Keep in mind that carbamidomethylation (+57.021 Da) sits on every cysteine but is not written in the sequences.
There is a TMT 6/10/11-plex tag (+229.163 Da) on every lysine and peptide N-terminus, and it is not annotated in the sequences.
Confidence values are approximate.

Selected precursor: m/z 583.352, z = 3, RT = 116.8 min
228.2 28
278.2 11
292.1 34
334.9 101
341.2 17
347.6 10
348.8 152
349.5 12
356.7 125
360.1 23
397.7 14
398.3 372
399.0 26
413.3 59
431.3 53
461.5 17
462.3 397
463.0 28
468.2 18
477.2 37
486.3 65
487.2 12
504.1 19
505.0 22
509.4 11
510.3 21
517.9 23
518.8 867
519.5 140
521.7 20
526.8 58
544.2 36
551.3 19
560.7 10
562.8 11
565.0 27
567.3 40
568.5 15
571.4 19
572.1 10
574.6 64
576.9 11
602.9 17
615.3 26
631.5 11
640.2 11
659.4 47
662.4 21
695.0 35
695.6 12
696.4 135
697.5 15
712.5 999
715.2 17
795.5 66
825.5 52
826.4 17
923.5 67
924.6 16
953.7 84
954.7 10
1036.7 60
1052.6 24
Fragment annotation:
360.1 y3
431.3 y4
544.2 y5
615.3 y6
712.5 y7
356.7 y7^2+
825.5 y8
953.7 y9
477.2 y9^2+
1052.6 y10
526.8 y10^2+
486.3 b3
696.4 b5
348.8 b5^2+
795.5 b6
398.3 b6^2+
923.5 b7
462.3 b7^2+
1036.7 b8
518.8 b8^2+
567.3 b9^2+
659.4 b11^2+
695.0 b12^2+
228.2 y2-H2O
487.2 b3 iso1
697.5 b5 iso1
826.4 y8 iso1
924.6 b7 iso1
954.7 y9 iso1
Candidates:
1. AANPIVQLPALANAR (99%)
Modified residues: only the fixed ones; Chemical formula: C75[13C]4H135N22[15N]O21; Calculated monoisotopic mass: 1747.0307 Da; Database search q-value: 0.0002; From protein: Calponin-homology (CH) domain-containing protein (PAPYR_4786, A0ABQ8UJ58); Species: Paratrimastix pyriformis; Neutral mass: 1747.034 Da; Order not shown by the fragments: A1-N3, P4-I5, N13-R15

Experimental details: Origin (species): Paratrimastix pyriformis. Conditions of this sample: material: cells; tmt channels: differential centrifugation subcellular fractions (LOPIT). Protease used: trypsin. Which instrument and fragmentation? Orbitrap Fusion and CID. Fragment masses are of low resolution, good to about 0.5 m/z.